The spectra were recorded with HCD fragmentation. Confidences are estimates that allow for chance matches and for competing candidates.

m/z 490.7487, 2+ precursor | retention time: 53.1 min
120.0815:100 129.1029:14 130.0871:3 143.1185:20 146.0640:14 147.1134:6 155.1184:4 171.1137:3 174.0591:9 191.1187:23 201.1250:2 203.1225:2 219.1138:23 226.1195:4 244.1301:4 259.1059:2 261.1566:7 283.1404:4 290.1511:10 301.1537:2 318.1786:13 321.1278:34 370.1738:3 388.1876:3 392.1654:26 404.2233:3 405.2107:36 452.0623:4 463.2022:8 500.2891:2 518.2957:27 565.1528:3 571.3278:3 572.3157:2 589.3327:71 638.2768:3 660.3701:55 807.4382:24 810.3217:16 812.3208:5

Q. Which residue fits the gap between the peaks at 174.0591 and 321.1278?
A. Observed 147.0687, residue mass 147.0684, matched to phenylalanine (F).

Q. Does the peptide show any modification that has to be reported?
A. Yes. The peptide carries the following: acetylation on the N-terminus.

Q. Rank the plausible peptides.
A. (ac)-MFAALSGNK
How sure: 99%

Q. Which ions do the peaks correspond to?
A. 120.0815 (imm(F)), 589.3327 (y_6), 660.3701 (y_7), 405.2107 (y_4), 321.1278 (b_2), 518.2957 (y_5), 392.1654 (b_3), 807.4382 (y_8), 219.1138 (FA internal), 191.1187 (FA-CO internal), 129.1029 (y_1-H2O), 146.0640 (a_1), 318.1786 (y_3), 290.1511 (FAA internal), 174.0591 (b_1), 463.2022 (b_4), 261.1566 (y_2), 147.1134 (y_1), 244.1301 (y_2-NH3), 404.2233 (y_8²⁺), 388.1876 (y_4-NH3), 130.0871 (y_1-NH3), 571.3278 (y_6-H2O), 201.1250 (LS internal), 259.1059 (SGN internal), 301.1537 (y_3-NH3), 500.2891 (y_5-H2O)

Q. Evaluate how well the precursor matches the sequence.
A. Since the calculated m/z is 490.7471, the error works out to +3.2 ppm.